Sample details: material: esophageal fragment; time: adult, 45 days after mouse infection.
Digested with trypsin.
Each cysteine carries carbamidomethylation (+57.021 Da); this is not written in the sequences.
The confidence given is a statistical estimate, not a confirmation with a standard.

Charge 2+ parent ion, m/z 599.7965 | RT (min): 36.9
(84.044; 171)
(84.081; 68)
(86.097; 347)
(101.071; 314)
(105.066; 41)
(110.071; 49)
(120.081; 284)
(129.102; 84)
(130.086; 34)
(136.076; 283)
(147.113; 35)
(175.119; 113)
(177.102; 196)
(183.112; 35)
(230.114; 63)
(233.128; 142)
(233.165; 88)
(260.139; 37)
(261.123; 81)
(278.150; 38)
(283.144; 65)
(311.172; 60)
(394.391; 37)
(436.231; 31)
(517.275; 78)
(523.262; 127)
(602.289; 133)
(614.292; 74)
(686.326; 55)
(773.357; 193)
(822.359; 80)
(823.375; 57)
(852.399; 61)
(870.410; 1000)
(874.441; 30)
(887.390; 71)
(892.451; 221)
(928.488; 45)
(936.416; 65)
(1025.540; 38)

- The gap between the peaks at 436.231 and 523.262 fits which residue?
  They sit 87.031 apart, and that matches serine (S) (residue mass 87.032).

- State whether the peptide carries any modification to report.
  None.

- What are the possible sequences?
  LSQPSYSFNR
Confidence: 99%

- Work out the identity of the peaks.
  * 84.04 = immonium Q-NH3
* 86.10 = immonium L/I
* 101.07 = immonium Q
* 120.08 = immonium F
* 136.08 = immonium Y
* 175.12 = y1
* 183.11 = b2-H2O
* 311.17 = b3-H2O
* 436.23 = y3
* 523.26 = y4
* 686.33 = y5
* 773.36 = y6
* 852.40 = y7-H2O
* 870.41 = y7

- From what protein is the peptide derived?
  Neuropeptide-Like Protein (G4VD53), residues 51 to 60.

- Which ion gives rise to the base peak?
  m/z 870.410 is due to y7, that is, the last 7 residues (PSYSFNR), charge 1+.

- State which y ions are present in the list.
  y1, y3, y4, y5, y6 and y7.